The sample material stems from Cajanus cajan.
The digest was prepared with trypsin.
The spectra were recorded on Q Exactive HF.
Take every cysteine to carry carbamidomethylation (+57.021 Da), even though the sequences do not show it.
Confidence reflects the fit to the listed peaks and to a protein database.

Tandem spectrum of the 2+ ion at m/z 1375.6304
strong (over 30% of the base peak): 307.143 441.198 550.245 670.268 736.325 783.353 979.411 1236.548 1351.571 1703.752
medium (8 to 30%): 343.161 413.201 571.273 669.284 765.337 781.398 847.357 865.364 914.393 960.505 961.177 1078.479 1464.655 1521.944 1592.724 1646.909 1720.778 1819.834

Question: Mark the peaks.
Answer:
* 783.353 = b7-NH3
* 1236.548 = y10
* 550.245 = y4
* 979.411 = y7
* 1351.571 = y11
* 736.325 = y5
* 307.143 = y2
* 670.268 = b6-NH3
* 441.198 = b4-NH3
* 1703.752 = y14-NH3
* 1464.655 = y12
* 1819.834 = y15
* 865.364 = y6
* 1720.778 = y14
* 1078.479 = y8
* 1592.724 = y13
* 847.357 = y6-H2O
* 669.284 = b6-H2O
* 343.161 = int(IDN)
* 914.393 = b8-NH3

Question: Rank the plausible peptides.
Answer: QTDIDNLMVQQLDGTVNEWGWCK [99%]

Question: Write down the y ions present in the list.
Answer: y2, y4, y5, y6, y7, y8, y10, y11, y12, y13, y14 and y15.

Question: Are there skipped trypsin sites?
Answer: Missed cleavages: none.